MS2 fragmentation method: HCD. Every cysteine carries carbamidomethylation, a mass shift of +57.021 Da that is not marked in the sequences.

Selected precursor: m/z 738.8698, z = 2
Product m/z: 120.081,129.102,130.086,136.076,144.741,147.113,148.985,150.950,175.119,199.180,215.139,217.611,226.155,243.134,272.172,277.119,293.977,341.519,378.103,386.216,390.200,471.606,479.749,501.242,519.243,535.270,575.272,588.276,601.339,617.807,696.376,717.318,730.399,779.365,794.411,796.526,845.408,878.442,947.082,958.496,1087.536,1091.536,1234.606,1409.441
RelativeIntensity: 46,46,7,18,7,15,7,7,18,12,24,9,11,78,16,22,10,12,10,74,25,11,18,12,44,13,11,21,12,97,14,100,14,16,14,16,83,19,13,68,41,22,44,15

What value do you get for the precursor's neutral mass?
It is 1475.725 Da, since (m/z − 1.00728) × 2 gives that value.

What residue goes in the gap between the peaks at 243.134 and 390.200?
The gap amounts to 147.066; the matching residue is phenylalanine (F) at residue mass 147.068.

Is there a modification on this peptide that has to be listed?
No modification to report.

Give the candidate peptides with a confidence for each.
#1 IEFELKESDNPR, 99%

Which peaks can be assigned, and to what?
y6 (717.32), y10 2+ (617.81), y7 (845.41), b2 (243.13), y3 (386.22), y8 (958.50), imm F (120.08), b4 (519.24), y10 (1234.61), y9 (1087.54), b3 (390.20), a2 (215.14), internal-EF (277.12), b9 (1091.54), y5 (588.28), y8 2+ (479.75), y1 (175.12), y2 (272.17), y9-H2O 2+ (535.27), y4 (501.24)

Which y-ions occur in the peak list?
y1, y2, y3, y4, y5, y6, y7, y8, y9 and y10.

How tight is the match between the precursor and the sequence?
The calculated m/z is 738.8701, so the error is -0.4 ppm.

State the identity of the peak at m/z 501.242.
m/z 501.242, ion y4, the last 4 residues (DNPR), charge 1+.

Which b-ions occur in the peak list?
b2, b3, b4 and b9.